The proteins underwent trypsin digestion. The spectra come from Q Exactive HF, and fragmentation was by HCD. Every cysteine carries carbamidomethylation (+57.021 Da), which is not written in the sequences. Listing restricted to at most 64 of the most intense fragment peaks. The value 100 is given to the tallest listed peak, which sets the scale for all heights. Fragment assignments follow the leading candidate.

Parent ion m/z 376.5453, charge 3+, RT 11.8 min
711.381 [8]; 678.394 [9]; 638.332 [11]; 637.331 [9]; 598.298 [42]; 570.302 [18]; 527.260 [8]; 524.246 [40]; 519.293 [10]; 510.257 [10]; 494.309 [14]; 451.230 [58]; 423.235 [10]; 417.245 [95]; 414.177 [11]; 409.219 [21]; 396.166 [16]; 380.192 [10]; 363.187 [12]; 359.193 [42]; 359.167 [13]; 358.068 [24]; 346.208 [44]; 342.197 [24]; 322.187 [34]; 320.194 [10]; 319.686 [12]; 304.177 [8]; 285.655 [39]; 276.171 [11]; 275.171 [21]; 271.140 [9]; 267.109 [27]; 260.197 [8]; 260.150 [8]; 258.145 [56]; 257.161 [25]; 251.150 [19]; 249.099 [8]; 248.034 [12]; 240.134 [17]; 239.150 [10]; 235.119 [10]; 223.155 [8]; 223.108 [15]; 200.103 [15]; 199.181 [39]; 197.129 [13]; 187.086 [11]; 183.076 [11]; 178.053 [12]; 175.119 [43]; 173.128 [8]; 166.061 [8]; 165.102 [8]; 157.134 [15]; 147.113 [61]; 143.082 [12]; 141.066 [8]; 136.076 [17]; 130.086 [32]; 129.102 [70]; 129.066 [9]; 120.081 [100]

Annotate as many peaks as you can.
120.08 [immonium F]; 129.10 [y1-H2O]; 130.09 [y1-NH3]; 143.08 [internal AA]; 147.11 [y1]; 157.13 [a2]; 200.10 [internal AQ]; 223.16 [internal IH-CO]; 249.10 [internal HE-H2O]; 251.15 [internal IH]; 257.16 [y2-H2O]; 258.15 [y2-NH3]; 267.11 [internal HE]; 271.14 [internal AAQ]; 275.17 [y2]; 304.18 [b3-H2O]; 322.19 [b3]; 346.21 [y3]; 380.19 [internal IHE]; 396.17 [internal HEF-H2O]; 414.18 [internal HEF]; 417.25 [y4]; 423.24 [a4]; 451.23 [b4]; 527.26 [internal IHEF]; 570.30 [a5]; 598.30 [b5]; 711.38 [b6]

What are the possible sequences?
AIHEFLAAQK
Assignment confidence: 99%
Other candidates: none

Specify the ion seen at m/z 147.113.
The m/z 147.113 peak is y1, meaning the last residue (K), charge 1+.

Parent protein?
Biorientation of chromosomes in cell division protein 1 (BOD1, Q96IK1), residues 152 to 161.

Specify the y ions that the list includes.
y1, y2, y3 and y4.